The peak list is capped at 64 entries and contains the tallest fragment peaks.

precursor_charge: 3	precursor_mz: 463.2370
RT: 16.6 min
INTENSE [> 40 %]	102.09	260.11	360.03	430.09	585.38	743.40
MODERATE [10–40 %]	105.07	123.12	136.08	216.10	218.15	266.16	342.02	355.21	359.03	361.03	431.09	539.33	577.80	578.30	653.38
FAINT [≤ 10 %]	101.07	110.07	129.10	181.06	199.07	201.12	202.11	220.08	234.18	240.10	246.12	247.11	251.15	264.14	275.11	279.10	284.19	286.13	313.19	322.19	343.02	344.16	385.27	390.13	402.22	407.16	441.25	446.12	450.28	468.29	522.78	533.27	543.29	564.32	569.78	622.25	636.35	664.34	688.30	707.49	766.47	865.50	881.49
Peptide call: SQQYDLNALHKA - almost certain
Mods: none | Share of listed intensity explained: 22% | Backbone bonds with an ion: 9 of 11 | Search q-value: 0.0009 | Source protein: Semenogelin-2 (SEMG2, Q02383) | Position in protein: 82-93 | Measured neutral mass: 1386.689 Da | Peptide ends: one end was not made by the enzyme | Order not shown by the fragments: S1-Q2, K11-A12
Peak assignments: 101.07: imm(Q), 110.07: imm(H), 136.08: imm(Y), 199.07: b2-NH3, 201.12: y2-NH3, 216.10: b2, 218.15: y2, 322.19: internal ALH, 344.16: b3, 355.21: y3, 407.16: internal QYD, 441.25: y8(2+), 450.28: y4-H2O, 468.29: y4, 522.78: y9(2+), 539.33: y5, 577.80: y10-H2O(2+), 578.30: y10-NH3(2+), 622.25: b5, 636.35: y6-NH3, 653.38: y6, 881.49: y8

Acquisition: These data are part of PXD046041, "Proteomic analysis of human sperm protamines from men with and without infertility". Sample organism: Homo sapiens. The sample: material: sperm; extract: acid-extracted protamines, gel bands of protamine 1 and 2. Proteolysis was carried out with trypsin. The instrument used was Orbitrap Fusion Lumos.